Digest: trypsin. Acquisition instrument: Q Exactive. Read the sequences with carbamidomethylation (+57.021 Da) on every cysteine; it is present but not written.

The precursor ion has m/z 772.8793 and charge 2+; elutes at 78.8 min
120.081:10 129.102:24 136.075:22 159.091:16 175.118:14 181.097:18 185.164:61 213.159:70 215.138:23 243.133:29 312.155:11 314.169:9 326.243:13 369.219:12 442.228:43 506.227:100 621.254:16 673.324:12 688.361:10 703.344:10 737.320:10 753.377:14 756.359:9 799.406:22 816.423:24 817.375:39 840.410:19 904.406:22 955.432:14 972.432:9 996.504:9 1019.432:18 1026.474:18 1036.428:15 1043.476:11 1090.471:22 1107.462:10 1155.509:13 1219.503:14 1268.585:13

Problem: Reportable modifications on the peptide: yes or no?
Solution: Yes, as follows: oxidation on M12.

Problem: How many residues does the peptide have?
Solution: 14 amino acid residues.

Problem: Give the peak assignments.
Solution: 506.227 [y4], 621.254 [y5], 817.375 [y7], 904.406 [y8], 1019.432 [y9], 1090.471 [y10], 1219.503 [y11], 213.159 [b2], 326.243 [b3], 129.102 [y1-H2O], 442.228 [y4-CH4SO], 753.377 [y7-CH4SO], 840.410 [y8-CH4SO], 955.432 [y9-CH4SO], 1026.474 [y10-CH4SO], 1155.509 [y11-CH4SO], 185.164 [a2], 215.138 [internal LE-CO], 243.133 [internal LE], 312.155 [internal PVD], 314.169 [internal LEA]

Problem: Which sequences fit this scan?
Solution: VLLEADSPVDPM(+15.99)DK (confidence 0.99)

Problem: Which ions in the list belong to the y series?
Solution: y4, y5, y7, y8, y9, y10 and y11.